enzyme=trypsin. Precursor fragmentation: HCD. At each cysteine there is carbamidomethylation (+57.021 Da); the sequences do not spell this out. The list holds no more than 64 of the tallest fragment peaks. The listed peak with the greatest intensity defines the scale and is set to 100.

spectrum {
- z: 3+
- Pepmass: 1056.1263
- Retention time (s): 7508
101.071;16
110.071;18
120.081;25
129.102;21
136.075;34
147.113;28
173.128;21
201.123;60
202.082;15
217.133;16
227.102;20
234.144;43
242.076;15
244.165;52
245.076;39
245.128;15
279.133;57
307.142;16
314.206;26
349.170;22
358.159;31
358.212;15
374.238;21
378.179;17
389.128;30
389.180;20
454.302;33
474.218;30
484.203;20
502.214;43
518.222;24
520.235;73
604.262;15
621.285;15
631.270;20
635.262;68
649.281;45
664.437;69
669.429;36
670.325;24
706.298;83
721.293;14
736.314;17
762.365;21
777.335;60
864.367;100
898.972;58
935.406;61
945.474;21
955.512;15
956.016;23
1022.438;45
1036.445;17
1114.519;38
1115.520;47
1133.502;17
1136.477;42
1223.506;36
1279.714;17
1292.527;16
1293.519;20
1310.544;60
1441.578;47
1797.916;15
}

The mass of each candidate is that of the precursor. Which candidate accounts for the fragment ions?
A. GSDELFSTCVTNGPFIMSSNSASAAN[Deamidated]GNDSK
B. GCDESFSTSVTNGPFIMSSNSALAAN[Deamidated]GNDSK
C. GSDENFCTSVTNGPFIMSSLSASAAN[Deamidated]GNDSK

Best fit: A

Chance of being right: 0.99
Fragment assignments: y9 (864.367) | y7 (706.298) | y5 (520.235) | y6 (635.262) | y10 (935.406) | y8 (777.335) | VT internal (201.123) | y14 (1310.544) | y15 (1441.578) | y11 (1022.438) | b6 (649.281) | y2 (234.144) | b5 (502.214) | y12 (1136.477) | DE internal (245.076) | y13 (1223.506) | DEL internal (358.159) | a5 (474.218) | b4 (389.128) | y1 (147.113) | Imm-F (120.081) | y3 (349.170) | VT-CO internal (173.128) | y1-H2O (129.102) | b6-H2O (631.270) | b5-H2O (484.203) | b7 (736.314) | y14-H2O (1292.527) | PF-CO internal (217.133) | b3-H2O (242.076) | SN internal (202.082) | a6 (621.285) | PFI internal (358.212) | PF internal (245.128) | y15^2+ (721.293)